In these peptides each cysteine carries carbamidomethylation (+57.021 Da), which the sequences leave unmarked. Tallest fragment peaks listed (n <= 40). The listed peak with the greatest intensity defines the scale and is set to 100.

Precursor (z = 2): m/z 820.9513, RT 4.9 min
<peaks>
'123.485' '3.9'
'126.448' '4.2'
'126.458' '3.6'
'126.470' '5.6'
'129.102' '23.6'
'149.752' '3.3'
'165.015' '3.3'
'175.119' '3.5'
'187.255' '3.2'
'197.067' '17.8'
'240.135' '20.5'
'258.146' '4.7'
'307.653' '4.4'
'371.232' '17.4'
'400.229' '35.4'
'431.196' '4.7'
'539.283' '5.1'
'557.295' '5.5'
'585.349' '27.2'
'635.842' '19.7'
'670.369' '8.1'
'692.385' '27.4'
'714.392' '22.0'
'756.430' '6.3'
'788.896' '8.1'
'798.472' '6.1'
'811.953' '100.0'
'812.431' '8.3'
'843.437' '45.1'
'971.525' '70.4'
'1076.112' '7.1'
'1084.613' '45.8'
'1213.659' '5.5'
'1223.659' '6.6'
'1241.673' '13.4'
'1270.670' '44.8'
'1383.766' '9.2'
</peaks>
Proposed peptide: EKLGEIKEEGKPQR - 99%
Molecular formula: C70H121N21O24
Monoisotopic mass: 1639.8893 Da
Mass error: -0.8 ppm
Explained intensity: 86%
Cleavages seen: 11 of 13
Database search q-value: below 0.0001
Protein's organism: Sordaria macrospora
Order not fixed by the main ion series: G10-K11, P12-Q13
Labelled peaks:
* 175.12 = y1+
* 400.23 = y3+
* 585.35 = y5+
* 714.39 = y6+
* 843.44 = y7+
* 971.53 = y8+
* 1084.61 = y9+
* 1213.66 = y10+
* 1270.67 = y11+
* 635.84 = y11++
* 1383.77 = y12+
* 692.39 = y12++
* 756.43 = y13++
* 258.15 = b2+
* 371.23 = b3+
* 557.30 = b5+
* 670.37 = b6+
* 798.47 = b7+
* 1241.67 = b11+
* 240.14 = b2-H2O+
* 539.28 = b5-H2O+
* 1223.66 = b11-H2O+
* 811.95 = precursor-H2O++
* 812.43 = precursor-NH3++

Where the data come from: The sample was prepared from Sordaria macrospora. Sample conditions: strain: R19027 (wild type); genotype: wild type; genome: PRJNA391581; material: mycelium; time: 7 days; medium: BMM liquid medium; method: trypsin digestion, pH 8. Peptides were generated by digestion with trypsin.